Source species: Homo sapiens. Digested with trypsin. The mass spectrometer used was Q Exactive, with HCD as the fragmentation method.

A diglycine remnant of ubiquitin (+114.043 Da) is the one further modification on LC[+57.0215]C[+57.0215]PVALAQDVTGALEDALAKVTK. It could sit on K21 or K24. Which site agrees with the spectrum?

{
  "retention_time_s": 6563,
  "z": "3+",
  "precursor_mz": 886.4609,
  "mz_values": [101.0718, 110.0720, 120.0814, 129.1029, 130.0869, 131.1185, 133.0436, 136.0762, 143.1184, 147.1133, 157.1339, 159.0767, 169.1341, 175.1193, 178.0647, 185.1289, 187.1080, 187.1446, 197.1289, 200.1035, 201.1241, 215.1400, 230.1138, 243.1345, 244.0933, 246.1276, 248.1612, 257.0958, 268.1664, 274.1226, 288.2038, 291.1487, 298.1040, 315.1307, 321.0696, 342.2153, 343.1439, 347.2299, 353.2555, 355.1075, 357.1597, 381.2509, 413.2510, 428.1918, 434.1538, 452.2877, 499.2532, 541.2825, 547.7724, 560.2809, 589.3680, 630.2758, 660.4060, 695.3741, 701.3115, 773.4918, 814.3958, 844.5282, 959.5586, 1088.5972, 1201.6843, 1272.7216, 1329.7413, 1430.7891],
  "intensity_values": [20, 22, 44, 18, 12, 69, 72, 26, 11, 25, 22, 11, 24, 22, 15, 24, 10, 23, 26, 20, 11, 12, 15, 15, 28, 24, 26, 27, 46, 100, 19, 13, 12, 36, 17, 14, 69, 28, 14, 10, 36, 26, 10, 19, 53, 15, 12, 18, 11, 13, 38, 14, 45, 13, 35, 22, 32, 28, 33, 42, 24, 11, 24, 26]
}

The observation of y1 at 147.1133, y2 at 248.1612 and y3 at 347.2299 is consistent with K21 and inconsistent with K24. The position is K21, as in LC[+57.0215]C[+57.0215]PVALAQDVTGALEDALAK[+114.0429]VTK.

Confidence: 0.99
Peak labels:
y1: 147.1133
y2: 248.1612
y3: 347.2299
y4: 589.3680
y5: 660.4060
y6: 773.4918
y7: 844.5282
y8: 959.5586
y9: 1088.5972
y10: 1201.6843
y11: 1272.7216
y12: 1329.7413
y13: 1430.7891
b2: 274.1226
b3: 434.1538
b5: 630.2758
b6: 701.3115
b7: 814.3958
y1-18: 129.1029
y1-17: 130.0869
a2: 246.1276
int(TGA): 230.1138
int(PVA): 268.1664
int(AQD): 315.1307
int(C[+57.0215]PV): 357.1597
int(PVAL): 381.2509
int(AK[+114.0429]V): 413.2510
int(PVALA): 452.2877
immonium Q: 101.0718
immonium C(cam): 133.0436